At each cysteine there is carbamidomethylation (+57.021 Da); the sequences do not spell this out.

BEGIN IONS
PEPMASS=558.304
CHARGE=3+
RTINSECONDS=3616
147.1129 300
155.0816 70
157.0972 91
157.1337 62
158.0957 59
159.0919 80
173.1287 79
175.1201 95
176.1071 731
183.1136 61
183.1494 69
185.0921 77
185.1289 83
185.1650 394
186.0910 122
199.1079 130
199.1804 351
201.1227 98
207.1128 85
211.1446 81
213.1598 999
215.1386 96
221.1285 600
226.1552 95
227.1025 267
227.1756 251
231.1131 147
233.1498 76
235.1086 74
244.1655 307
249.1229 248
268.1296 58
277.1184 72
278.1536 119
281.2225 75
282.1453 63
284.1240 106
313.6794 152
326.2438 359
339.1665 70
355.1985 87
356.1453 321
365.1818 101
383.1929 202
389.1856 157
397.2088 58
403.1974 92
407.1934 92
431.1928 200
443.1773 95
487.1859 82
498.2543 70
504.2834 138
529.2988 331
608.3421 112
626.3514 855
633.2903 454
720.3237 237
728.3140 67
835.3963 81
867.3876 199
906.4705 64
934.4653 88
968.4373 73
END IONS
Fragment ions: 147.1129 y1 +K; 244.1655 y2 +P; 529.2988 y5 +PST; 626.3514 y6 +P; 313.6794 y6++; 277.1184 b2 +FE; 504.2834 b4 +KV; 934.4653 b8; 226.1552 y2-H2O; 608.3421 y6-H2O; 249.1229 a2; 906.4705 a8; 282.1453 int PPS; 284.1240 int PEG; 383.1929 int VPEG; 431.1928 int PEGF
Putative peptide: FEKVPEGFIPPSTPK
Conf.: 99%
Intensity explained: 29%
Bonds covered: 7 of 14
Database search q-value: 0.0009
Organism: Equus caballus
Measured neutral mass: 1671.890 Da

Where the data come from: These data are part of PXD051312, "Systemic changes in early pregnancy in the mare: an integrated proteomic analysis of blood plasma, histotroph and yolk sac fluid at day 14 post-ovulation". Species sampled: Equus caballus. Protease used: trypsin. Fragmented using HCD.